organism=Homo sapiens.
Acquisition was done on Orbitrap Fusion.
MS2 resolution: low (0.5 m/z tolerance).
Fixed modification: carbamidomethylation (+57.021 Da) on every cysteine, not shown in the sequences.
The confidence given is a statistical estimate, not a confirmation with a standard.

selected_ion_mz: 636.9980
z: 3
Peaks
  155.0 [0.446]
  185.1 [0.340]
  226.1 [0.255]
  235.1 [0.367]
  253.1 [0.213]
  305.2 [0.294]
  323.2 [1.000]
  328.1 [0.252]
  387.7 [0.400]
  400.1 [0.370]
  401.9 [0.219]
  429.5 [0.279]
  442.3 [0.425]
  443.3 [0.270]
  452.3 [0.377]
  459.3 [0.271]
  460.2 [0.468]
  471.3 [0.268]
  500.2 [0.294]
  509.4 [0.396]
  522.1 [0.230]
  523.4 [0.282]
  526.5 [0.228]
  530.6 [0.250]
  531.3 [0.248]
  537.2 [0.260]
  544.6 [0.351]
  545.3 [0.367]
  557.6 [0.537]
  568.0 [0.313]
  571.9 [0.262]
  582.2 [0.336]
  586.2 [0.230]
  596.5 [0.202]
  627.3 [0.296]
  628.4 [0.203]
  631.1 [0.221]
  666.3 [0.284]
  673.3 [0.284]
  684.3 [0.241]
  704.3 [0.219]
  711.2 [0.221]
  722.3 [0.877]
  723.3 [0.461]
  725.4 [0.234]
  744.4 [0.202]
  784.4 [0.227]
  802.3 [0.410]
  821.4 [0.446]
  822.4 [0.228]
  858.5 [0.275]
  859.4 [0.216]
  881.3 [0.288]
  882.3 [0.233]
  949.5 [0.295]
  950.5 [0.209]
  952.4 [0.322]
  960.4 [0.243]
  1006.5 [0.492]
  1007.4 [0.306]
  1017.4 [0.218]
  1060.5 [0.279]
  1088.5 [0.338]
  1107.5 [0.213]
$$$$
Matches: {"K(+8)R(+10)GPSEETGGAVFDHPAK(+8)": 0.99}
PTMs: a heavy SILAC label on K1, a heavy SILAC label on R2 and a heavy SILAC label on K18 | Precursor mass error: +1.1 ppm | Intensity explained: 52% | Bond coverage: 11 of 17 | Species: Homo sapiens | Order not fixed by the main ion series: K1-E6, F13-D14
Peak annotations:
y1 155.0
y2 226.1
y3 323.2
y4 460.2
y6 722.3
y7 821.4
y9 949.5
y10 1006.5
y11 1107.5
b6 673.3
b7 802.3
b7^2+ 401.9
b8^2+ 452.3
b9 960.4
b10 1017.4
b10^2+ 509.4
b11 1088.5
b11^2+ 544.6
b14^2+ 725.4
y3-H2O 305.2
y4-H2O 442.3
y6-H2O 704.3
b7-H2O 784.4
b10-H2O^2+ 500.2
precursor-H2O^3+ 631.1
y6 13C 723.3
y7 13C 822.4
y9 13C 950.5
y10 13C 1007.4